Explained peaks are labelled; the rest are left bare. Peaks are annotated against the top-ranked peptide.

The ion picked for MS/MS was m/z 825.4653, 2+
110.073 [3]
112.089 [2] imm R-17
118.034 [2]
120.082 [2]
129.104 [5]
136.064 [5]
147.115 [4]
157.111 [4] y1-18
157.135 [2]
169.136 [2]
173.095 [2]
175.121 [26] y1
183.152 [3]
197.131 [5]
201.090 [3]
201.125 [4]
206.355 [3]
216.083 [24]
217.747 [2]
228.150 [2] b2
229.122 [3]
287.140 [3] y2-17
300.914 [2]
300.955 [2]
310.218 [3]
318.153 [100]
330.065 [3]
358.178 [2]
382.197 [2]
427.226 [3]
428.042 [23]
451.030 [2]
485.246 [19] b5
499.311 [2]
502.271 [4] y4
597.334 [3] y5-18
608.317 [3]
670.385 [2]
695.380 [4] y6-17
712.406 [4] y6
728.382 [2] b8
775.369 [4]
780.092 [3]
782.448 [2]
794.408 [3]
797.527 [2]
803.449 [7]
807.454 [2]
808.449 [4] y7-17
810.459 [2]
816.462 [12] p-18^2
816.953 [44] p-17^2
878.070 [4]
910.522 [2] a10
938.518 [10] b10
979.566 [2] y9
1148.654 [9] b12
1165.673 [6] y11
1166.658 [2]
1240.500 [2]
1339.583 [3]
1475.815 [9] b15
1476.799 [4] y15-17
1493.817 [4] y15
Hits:
1. RAGAEVSGPIPLPTER (confident)
Modified residues: none
Molecular formula: C71H120N22O23
Calculated mass: 1648.8897 Da
Error: +16.0 ppm
Intensity explained: 41%
Bonds covered: 8 of 15
Taxon: Brochothrix thermosphacta

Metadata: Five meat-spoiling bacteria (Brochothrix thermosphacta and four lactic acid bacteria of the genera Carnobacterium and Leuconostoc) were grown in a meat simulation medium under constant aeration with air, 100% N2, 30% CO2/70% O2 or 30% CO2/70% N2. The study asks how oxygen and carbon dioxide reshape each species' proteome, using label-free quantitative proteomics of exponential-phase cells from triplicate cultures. Sample details: material: bacterial cells; medium: meat simulation medium; time: exponential growth phase. The protein sample was treated with trypsin for digestion. Instrument: Q Exactive HF-X; fragmentation: HCD.